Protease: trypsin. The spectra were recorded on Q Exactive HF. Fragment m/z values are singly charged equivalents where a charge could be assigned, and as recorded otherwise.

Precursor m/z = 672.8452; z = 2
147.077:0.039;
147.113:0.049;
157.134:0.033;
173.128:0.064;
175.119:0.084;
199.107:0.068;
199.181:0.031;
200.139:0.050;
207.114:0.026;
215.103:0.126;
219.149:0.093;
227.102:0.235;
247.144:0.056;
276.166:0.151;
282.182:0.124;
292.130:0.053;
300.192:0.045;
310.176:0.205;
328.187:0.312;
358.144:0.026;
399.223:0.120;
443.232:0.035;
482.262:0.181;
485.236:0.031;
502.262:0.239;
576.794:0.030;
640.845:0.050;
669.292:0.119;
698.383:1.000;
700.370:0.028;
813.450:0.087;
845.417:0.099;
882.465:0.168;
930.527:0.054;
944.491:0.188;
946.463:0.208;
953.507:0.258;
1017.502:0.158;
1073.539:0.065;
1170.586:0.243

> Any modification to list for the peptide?
Yes. Reportable: acetylation on the N-terminus and oxidation on M6.

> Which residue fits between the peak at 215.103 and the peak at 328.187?
Measured gap 113.084 versus residue mass 113.084: a match to leucine or isoleucine (L/I).

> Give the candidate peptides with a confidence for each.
{"[+42.0106]-ATIATM[+15.9949]PVPETR": "near certain, 99%"}

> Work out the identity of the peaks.
175.119 y1, 199.107 internal PE-CO, 215.103 b2, 227.102 internal PE, 276.166 y2, 300.192 a3, 310.176 b3-H2O, 328.187 b3, 399.223 b4, 482.262 b5-H2O, 485.236 y4-NH3, 502.262 y4, 640.845 precursor-CH4SO^2+, 698.383 y6, 845.417 y7, 882.465 y8-CH4SO, 946.463 y8, 953.507 y9-CH4SO, 1017.502 y9

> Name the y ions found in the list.
y1, y2, y4, y6, y7, y8 and y9.

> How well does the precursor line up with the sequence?
Taking 672.8450 as the calculated m/z, the error equals +0.3 ppm.

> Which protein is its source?
U1 small nuclear ribonucleoprotein A (Snrpa, Q62189), residues 2 to 13.

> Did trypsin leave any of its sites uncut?
No missed cleavages.